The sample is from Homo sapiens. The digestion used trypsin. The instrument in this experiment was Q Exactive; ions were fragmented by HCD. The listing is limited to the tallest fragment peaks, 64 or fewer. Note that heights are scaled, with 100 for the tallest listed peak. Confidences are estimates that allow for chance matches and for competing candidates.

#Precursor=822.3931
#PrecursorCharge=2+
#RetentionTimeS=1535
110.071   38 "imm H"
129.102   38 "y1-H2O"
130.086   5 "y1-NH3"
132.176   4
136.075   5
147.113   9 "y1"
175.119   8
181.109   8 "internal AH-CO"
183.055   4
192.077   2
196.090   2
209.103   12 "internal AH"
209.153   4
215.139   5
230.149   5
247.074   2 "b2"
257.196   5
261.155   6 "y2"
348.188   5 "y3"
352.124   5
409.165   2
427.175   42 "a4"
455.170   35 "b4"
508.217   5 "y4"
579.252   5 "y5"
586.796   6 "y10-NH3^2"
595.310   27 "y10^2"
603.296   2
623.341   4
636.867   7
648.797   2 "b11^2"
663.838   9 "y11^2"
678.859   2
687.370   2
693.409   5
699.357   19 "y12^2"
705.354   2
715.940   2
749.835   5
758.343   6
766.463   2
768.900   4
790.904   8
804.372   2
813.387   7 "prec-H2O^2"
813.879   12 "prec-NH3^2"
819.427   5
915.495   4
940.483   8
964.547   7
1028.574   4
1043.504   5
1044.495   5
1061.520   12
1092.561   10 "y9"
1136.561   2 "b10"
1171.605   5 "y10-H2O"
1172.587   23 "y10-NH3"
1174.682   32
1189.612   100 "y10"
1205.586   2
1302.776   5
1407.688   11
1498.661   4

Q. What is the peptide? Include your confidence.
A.
1) MDAHPPRLFAC[Carbamidomethyl]SNK 99%

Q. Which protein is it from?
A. Gelsolin (GSN, P06396), residues 662 to 675 (other genes whose proteins hold it: 1).